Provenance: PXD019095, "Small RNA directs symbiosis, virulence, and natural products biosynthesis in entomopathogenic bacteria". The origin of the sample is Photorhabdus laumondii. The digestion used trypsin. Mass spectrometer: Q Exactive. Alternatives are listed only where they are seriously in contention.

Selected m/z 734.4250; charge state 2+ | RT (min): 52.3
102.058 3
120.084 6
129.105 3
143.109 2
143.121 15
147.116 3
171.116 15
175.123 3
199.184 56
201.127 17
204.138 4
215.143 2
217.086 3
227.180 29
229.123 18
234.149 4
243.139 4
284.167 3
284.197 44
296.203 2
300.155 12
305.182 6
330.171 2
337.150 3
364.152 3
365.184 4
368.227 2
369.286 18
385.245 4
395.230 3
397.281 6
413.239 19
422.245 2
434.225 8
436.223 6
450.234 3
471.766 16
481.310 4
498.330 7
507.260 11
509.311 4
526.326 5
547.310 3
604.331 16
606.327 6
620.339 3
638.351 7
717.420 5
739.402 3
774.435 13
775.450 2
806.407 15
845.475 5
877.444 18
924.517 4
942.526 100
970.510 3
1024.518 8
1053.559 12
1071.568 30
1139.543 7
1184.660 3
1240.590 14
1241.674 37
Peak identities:
102.058 → immonium E
129.105 → y1-H2O
143.121 → internal-IG-CO
171.116 → internal-IG
215.143 → internal-IE-CO
243.139 → internal-IE
284.197 → b3
300.155 → internal-GIE
305.182 → y3
369.286 → a4
397.281 → b4
413.239 → internal-IGIE
434.225 → y4
471.766 → y10++
498.330 → a5
509.311 → internal-PAGLGI
526.326 → b5
547.310 → y5
604.331 → y6
717.420 → y7
774.435 → y8
775.450 → y8 M+1
845.475 → y9
924.517 → y10-H2O
942.526 → y10
1053.559 → y11-H2O
1071.568 → y11
1184.660 → y12
1241.674 → y13
Peptide call: LIGIEPAGLGIETGK (almost certain)
Elemental formula: C66H114N16O21; Theoretical neutral mass: 1466.8344 Da; Precursor error: +0.7 ppm; Share of listed intensity explained: 60%; From protein: Tryptophan synthase beta chain (trpB, Q7N486); Observed mass: 1466.835 Da
Another precursor seems to contribute: VETDFAAEVAAMSK, 2+, precursor 734.85. Ions: y1 147.116, b2 229.123, y2 234.149, b3 330.171, y3 365.184, y4 436.223, y5 507.260, y6 606.327, y8 806.407, y9 877.444, y10 1024.518, y11 1139.543, y12 1240.590